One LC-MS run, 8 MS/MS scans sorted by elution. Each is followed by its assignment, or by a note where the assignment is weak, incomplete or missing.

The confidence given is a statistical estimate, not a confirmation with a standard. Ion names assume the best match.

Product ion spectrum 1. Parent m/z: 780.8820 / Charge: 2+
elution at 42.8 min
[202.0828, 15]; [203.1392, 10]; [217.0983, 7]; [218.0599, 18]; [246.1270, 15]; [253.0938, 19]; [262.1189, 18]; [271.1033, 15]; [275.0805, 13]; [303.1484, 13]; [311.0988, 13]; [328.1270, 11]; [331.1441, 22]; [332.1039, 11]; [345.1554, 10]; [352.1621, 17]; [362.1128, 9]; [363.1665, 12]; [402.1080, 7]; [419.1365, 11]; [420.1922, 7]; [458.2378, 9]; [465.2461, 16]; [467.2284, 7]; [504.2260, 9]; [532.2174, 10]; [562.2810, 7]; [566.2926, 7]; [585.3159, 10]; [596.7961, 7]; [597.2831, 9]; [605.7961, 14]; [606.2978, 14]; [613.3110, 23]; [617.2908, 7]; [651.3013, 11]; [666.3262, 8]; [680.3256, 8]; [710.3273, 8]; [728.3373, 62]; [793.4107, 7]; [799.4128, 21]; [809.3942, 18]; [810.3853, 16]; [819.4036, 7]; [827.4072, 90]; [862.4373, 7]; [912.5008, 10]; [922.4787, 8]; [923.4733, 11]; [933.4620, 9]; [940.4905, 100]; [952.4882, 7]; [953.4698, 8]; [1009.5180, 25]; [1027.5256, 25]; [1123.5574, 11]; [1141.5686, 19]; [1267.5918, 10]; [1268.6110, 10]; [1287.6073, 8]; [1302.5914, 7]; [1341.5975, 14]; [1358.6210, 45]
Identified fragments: 203.1392 -> y2 +IA | 420.1922 -> y4 +C[+57.0215]G | 262.1189 -> b2 +FN | 363.1665 -> b3 +T | 613.3110 -> b5 +IH | 728.3373 -> b6 +D | 827.4072 -> b7 +V | 940.4905 -> b8 +I | 1027.5256 -> b9 +S | 1141.5686 -> b10 +N | 651.3013 -> b11^2 +C[+57.0215] | 1358.6210 -> b12 +G | 345.1554 -> b3-H2O | 458.2378 -> b4-H2O | 710.3273 -> b6-H2O | 809.3942 -> b7-H2O | 810.3853 -> b7-NH3 | 922.4787 -> b8-H2O | 1009.5180 -> b9-H2O | 1123.5574 -> b10-H2O | 562.2810 -> b10-H2O^2 | 1341.5975 -> b12-NH3 | 585.3159 -> a5 | 799.4128 -> a7 | 912.5008 -> a8 | 202.0828 -> int SN | 218.0599 -> int C[+57.0215]G | 253.0938 -> int HD | 275.0805 -> int NC[+57.0215] | 331.1441 -> int C[+57.0215]GI | 332.1039 -> int NC[+57.0215]G | 352.1621 -> int HDV | 362.1128 -> int SNC[+57.0215] | 419.1365 -> int SNC[+57.0215]G | 465.2461 -> int IHDV | 467.2284 -> int TIHD
Best candidate: FNTIHDVISNC[+57.0215]GIA, 99%
Modifications: carbamidomethylation on C11 | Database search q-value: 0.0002 | Protein: Transferrin (LOC113509694, Q6UQ29) | Observed mass: 1559.749 Da

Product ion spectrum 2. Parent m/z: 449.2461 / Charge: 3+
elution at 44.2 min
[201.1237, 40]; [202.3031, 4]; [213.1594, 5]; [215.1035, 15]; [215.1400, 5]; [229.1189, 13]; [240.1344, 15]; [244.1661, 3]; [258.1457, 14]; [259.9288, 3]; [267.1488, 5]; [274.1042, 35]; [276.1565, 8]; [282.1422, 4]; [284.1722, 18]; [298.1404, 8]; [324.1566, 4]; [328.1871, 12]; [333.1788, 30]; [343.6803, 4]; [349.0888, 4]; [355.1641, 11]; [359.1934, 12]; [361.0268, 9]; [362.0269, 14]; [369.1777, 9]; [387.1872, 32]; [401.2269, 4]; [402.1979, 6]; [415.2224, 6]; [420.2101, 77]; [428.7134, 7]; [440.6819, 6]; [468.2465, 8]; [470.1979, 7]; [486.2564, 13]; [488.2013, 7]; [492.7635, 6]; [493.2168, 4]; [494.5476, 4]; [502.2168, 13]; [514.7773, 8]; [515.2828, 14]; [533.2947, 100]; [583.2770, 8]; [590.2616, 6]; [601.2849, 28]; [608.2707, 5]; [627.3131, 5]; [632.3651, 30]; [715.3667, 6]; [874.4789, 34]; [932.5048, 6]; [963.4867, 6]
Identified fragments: 276.1565 -> y2 +EK | 333.1788 -> y3 +G | 420.2101 -> y4 +S | 533.2947 -> y5 +L | 267.1488 -> y5^2 | 632.3651 -> y6 +V | 215.1035 -> b2 +VD | 328.1871 -> b3 +I | 415.2224 -> b4 +S | 486.2564 -> b5 +A | 601.2849 -> b6 +D | 258.1457 -> y2-H2O | 402.1979 -> y4-H2O | 515.2828 -> y5-H2O | 468.2465 -> b5-H2O | 583.2770 -> b6-H2O | 201.1237 -> int IS | 213.1594 -> int LV | 229.1189 -> int DI | 274.1042 -> int SAD | 387.1872 -> int DISA
Best candidate: VDISADLVLSGEK, 99%
Modifications: none | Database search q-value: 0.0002 | Observed mass: 1344.716 Da

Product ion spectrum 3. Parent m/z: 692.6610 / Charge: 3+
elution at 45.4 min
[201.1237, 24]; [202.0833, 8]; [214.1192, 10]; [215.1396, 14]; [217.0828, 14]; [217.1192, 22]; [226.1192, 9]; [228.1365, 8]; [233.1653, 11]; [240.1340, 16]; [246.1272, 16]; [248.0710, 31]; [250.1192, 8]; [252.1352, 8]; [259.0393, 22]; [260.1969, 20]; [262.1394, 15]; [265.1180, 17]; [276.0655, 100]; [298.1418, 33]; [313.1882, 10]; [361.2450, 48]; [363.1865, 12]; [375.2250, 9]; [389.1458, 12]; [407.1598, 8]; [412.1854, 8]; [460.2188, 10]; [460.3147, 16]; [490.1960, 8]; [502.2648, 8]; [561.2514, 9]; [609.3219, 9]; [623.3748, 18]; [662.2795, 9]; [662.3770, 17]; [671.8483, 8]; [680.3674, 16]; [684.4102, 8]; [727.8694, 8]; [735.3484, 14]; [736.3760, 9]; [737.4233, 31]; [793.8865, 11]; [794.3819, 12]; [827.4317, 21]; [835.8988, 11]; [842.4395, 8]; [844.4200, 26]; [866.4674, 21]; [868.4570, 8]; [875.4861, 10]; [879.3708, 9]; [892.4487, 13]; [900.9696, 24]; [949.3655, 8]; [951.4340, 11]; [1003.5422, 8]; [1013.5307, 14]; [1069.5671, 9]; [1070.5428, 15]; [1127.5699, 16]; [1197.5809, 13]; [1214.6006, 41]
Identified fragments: 260.1969 -> y2 +IK | 361.2450 -> y3 +T | 460.3147 -> y4 +V | 623.3748 -> y5 +Y | 737.4233 -> y6 +N | 866.4674 -> y7 +E | 1013.5307 -> y8 +F | 1127.5699 -> y9 +N | 1214.6006 -> y10 +S | 671.8483 -> y11^2 +K | 736.3760 -> y12^2 +E | 793.8865 -> y13^2 +D | 844.4200 -> y14^2 +T | 900.9696 -> y15^2 +L | 276.0655 -> b2 +DC[+57.0215] | 389.1458 -> b3 +L | 490.1960 -> b4 +T | 1197.5809 -> y10-NH3 | 727.8694 -> y12-NH3^2 | 835.8988 -> y14-NH3^2 | 892.4487 -> y15-NH3^2 | 248.0710 -> a2 | 201.1237 -> int VT | 202.0833 -> int SN | 215.1396 -> int LT | 217.0828 -> int TD | 794.3819 -> y13^2 M+1
Best candidate: DC[+57.0215]LTDEKSNFENYVTIK, 99%
Modifications: carbamidomethylation on C2 | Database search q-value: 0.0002 | Protein: Apolipophorin isoform X1 (LOC113521068, A0A6J1X726) | Observed mass: 2074.961 Da

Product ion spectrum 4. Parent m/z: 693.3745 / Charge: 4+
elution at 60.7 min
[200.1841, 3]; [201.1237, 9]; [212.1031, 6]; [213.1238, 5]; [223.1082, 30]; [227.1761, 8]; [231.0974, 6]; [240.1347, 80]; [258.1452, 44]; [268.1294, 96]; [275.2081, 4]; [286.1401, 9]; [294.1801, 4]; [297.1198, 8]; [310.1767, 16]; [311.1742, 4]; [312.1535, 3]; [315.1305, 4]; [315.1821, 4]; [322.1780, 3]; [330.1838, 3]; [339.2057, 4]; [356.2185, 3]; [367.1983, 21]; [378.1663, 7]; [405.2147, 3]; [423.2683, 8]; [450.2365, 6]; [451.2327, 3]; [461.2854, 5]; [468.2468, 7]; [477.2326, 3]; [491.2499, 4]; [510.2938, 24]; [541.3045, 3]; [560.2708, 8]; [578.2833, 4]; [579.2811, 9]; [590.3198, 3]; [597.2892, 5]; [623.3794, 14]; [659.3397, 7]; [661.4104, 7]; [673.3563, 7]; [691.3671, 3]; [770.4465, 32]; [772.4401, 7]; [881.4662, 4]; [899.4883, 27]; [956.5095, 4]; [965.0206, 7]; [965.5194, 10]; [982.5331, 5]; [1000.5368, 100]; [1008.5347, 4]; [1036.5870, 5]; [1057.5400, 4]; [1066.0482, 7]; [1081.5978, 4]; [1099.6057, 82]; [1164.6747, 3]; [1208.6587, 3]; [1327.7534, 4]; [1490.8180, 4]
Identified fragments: 275.2081 -> y2 +KK | 461.2854 -> y3 +W | 661.4104 -> y5 +SI | 1036.5870 -> y8 +DFI | 1164.6747 -> y9 +K | 1327.7534 -> y10 +Y | 1490.8180 -> y11 +Y | 965.0206 -> y15^2 | 1008.5347 -> y16^2 +S | 1066.0482 -> y17^2 +D | 227.1761 -> b2 +LI | 356.2185 -> b3 +E | 541.3045 -> b5 +AN | 956.5095 -> y15-NH3^2 | 1057.5400 -> y17-NH3^2 | 965.5194 -> y15^2 M+1
Best candidate: LIEANVDSPNVQYYKDFISIWKK, 90%
Modifications: none | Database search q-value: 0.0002 | Observed mass: 2769.469 Da

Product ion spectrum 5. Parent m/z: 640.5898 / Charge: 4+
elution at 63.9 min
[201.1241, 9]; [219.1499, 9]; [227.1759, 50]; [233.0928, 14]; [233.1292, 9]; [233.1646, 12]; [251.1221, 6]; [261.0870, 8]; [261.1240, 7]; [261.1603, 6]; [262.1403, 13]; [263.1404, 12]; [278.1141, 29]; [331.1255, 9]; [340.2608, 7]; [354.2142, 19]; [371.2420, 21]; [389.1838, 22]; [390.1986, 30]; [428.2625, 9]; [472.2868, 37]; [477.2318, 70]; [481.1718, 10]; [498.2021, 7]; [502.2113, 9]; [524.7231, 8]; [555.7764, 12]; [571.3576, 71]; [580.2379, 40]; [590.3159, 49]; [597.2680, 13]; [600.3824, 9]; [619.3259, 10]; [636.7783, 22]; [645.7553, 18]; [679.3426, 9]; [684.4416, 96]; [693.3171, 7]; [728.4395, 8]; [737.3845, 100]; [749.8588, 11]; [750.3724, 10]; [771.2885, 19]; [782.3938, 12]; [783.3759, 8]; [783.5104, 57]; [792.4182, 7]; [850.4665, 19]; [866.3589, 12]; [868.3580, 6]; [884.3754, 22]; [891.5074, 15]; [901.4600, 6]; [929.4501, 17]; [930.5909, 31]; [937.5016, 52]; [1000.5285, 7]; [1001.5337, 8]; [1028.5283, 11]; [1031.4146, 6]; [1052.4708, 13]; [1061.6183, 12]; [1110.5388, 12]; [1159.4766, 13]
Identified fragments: 371.2420 -> y3 +PVR | 472.2868 -> y4 +T | 571.3576 -> y5 +V | 684.4416 -> y6 +I | 783.5104 -> y7 +V | 1061.6183 -> y9 +MF | 227.1759 -> b2 +LL | 340.2608 -> b3 +L | 1110.5388 -> b11 | 555.7764 -> b11^2 | 749.8588 -> b14^2 +PYQ | 354.2142 -> y3-NH3 | 929.4501 -> b17-H2O^2 | 389.1838 -> int PYQ
Best candidate: LLLPMGSHGGM[+15.9949]PYQMFVIVTPVR, 50%; or LLLPM[+15.9949]GSHGGMPYQMFVIVTPVR, 40%
Localization is not certain.
Observed mass: 2558.330 Da
Probable second peptide in the scan: YNYGVEGTVSIFLSGADK, 3+, precursor 640.65. Ions: 262.1403 -> y2 | 278.1141 -> b2 | 390.1986 -> y4 | 477.2318 -> y5 | 498.2021 -> b4 | 590.3159 -> y6 | 597.2680 -> b5 | 737.3845 -> y7 | 850.4665 -> y8 | 884.3754 -> b8 | 937.5016 -> y9

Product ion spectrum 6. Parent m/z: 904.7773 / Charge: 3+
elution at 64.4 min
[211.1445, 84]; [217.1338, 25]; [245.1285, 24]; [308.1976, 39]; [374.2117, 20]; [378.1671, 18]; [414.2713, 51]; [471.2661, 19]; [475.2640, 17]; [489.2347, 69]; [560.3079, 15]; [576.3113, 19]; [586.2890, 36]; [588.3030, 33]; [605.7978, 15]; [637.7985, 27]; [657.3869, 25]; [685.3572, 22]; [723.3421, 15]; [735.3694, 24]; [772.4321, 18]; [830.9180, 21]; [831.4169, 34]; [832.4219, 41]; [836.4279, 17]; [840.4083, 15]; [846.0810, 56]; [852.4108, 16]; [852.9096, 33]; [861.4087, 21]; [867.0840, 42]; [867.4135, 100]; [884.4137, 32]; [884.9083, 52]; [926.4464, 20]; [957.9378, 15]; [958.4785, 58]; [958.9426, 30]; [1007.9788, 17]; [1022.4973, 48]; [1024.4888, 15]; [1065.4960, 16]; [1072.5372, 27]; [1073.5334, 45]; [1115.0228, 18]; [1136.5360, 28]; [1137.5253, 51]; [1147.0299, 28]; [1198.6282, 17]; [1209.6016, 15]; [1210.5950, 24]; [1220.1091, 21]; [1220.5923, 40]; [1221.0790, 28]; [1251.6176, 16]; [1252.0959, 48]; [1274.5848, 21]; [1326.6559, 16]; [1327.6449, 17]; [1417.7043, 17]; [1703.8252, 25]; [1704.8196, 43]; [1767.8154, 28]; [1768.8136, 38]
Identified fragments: 374.2117 -> y3 +AQR | 475.2640 -> y4 +T | 576.3113 -> y5 +T | 723.3421 -> y6 +M[+15.9949] | 836.4279 -> y7 +I | 1022.4973 -> y9 +GE | 1136.5360 -> y10 +N | 1767.8154 -> y15 | 884.4137 -> y15^2 | 957.9378 -> y16^2 +F | 867.0840 -> y22^3 | 211.1445 -> b2 +IP | 308.1976 -> b3 +P | 772.4321 -> y7-CH4SO | 1072.5372 -> y10-CH4SO | 1209.6016 -> y11-CH4SO | 1703.8252 -> y15-CH4SO | 852.4108 -> y15-CH4SO^2 | 1137.5253 -> y19-H2O^2 | 378.1671 -> int YDV | 489.2347 -> int PIYD | 586.2890 -> int PPIYD | 588.3030 -> int PIYDV | 685.3572 -> int PPIYDV | 735.3694 -> int PIYDVF | 867.4135 -> y22^3 M+1 | 884.9083 -> y15^2 M+1 | 1704.8196 -> y15-CH4SO M+1 | 1768.8136 -> y15 M+1
Best candidate: IPPIYDVFPSYFHNGEIM[+15.9949]TTAQR, 99%
Modifications: oxidation on M18 | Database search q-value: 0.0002 | Protein: Acidic juvenile hormone-suppressible protein 1 (LOC113516266, A0ABM3N002) | Observed mass: 2711.310 Da

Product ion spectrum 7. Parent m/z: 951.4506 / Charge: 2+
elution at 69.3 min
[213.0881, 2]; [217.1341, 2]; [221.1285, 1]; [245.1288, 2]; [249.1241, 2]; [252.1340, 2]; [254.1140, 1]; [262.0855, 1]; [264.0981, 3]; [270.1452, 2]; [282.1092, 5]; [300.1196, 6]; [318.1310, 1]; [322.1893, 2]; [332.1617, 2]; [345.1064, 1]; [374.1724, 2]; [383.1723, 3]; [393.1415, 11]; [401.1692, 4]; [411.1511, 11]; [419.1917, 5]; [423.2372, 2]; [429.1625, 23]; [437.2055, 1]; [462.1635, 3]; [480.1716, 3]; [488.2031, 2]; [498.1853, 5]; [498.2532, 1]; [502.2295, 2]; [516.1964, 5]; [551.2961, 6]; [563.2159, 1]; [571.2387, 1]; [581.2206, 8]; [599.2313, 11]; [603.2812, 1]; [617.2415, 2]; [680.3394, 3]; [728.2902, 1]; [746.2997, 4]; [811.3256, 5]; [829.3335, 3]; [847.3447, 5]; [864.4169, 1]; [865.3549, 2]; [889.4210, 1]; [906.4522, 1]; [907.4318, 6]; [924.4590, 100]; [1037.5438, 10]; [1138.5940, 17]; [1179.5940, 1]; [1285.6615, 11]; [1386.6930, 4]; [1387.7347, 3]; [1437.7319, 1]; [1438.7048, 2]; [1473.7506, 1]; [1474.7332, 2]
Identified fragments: 322.1893 -> y2 +FR | 423.2372 -> y3 +T | 551.2961 -> y4 +Q | 680.3394 -> y5 +E | 924.4590 -> y7 +PF | 1037.5438 -> y8 +I | 1138.5940 -> y9 +T | 1285.6615 -> y10 +F | 1473.7506 -> y12 +ST | 300.1196 -> b3 +[-17.0265]-QST | 429.1625 -> b4 +E | 516.1964 -> b5 +S | 617.2415 -> b6 +T | 865.3549 -> b8 +FT | 906.4522 -> y7-H2O | 907.4318 -> y7-NH3 | 282.1092 -> b3-H2O | 411.1511 -> b4-H2O | 498.1853 -> b5-H2O | 599.2313 -> b6-H2O | 746.2997 -> b7-H2O | 847.3447 -> b8-H2O | 401.1692 -> a4 | 488.2031 -> a5 | 217.1341 -> int PF-CO | 221.1285 -> int TF-CO | 245.1288 -> int PF | 249.1241 -> int TF | 318.1310 -> int STE | 374.1724 -> int PFE | 437.2055 -> int STFT | 502.2295 -> int PFEQ | 603.2812 -> int PFEQT
Best candidate: [-17.0265]-QSTESTFTIPFEQTFR, 99%
Modifications: cyclisation to pyroglutamate on the N-terminus | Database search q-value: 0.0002 | Observed mass: 1900.887 Da

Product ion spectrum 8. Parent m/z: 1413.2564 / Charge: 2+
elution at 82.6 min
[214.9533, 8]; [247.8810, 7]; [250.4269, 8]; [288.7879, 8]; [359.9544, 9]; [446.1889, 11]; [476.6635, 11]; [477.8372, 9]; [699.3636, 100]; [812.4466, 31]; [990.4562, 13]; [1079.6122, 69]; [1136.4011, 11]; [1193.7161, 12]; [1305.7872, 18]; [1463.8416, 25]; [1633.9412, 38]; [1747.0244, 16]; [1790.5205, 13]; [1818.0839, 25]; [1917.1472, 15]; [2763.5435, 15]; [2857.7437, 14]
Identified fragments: 699.3636 -> y6 | 812.4466 -> y7 +L | 1079.6122 -> y10 +PAV | 1305.7872 -> y12 +LL | 1463.8416 -> y14 +GT | 1633.9412 -> y16 +GL | 1747.0244 -> y17 +L | 1818.0839 -> y18 +A | 1917.1472 -> y19 +V
Best candidate: EAC[+57.0215]SLGAGYVALGLGTLLPAVLPPAC[+57.0215]VR, 90%
Modifications: carbamidomethylation on C3 and carbamidomethylation on C26 | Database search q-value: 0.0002 | Observed mass: 2824.498 Da

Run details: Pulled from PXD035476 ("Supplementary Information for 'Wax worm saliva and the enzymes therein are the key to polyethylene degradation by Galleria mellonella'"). Derived from Galleria mellonella. Sample details: material: saliva; time: larva; medium: beeswax. Proteins were proteolysed with trypsin. Which instrument? Q Exactive HF.